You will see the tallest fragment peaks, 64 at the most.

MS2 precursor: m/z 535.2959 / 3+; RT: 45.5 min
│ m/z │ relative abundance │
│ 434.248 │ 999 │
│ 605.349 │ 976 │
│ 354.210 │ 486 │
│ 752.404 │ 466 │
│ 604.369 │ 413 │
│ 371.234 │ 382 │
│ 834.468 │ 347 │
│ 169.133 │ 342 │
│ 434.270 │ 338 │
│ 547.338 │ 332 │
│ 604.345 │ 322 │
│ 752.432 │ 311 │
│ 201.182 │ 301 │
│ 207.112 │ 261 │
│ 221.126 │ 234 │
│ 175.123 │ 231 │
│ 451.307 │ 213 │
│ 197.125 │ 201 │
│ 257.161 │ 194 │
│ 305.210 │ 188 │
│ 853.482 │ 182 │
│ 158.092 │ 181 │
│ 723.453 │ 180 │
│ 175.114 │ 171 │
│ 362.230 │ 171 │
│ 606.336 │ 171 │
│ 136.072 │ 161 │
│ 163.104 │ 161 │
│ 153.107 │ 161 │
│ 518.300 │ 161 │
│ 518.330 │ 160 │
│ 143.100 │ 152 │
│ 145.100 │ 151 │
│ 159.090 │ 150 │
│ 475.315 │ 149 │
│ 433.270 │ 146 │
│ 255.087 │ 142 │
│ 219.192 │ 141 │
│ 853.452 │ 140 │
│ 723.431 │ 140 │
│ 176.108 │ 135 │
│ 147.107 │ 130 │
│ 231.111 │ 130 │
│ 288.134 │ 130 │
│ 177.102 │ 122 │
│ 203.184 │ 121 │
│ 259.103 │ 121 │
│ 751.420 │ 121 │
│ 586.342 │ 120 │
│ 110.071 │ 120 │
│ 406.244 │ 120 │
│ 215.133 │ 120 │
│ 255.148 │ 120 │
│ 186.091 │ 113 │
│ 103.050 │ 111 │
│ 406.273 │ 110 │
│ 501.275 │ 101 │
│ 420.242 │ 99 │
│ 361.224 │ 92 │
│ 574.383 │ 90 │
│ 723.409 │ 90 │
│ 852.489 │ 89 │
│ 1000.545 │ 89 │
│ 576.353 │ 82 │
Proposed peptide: (+304.21)-ELGFTFSFPVR
P(correct): 75%
Alternatives: (+304.21)-EIGFTFSFPVR 20%
The sequence fits with Ile and with Leu.
Annotation (best match): 371.234 -> y3; 518.300 -> y4; 605.349 -> y5; 752.404 -> y6; 853.452 -> y7; 1000.545 -> y8; 434.248 -> b1; 547.338 -> b2; 604.369 -> b3; 751.420 -> b4; 852.489 -> b5; 158.092 -> y1-NH3; 257.161 -> y2-NH3; 354.210 -> y3-NH3; 501.275 -> y4-NH3; 586.342 -> b3-H2O; 834.468 -> b5-H2O; 576.353 -> a3; 723.431 -> a4; 305.210 -> whole tag

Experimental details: The biological source of the sample is Arachis hypogaea. Protein cleavage by trypsin. Instrument | TripleTOF 5600.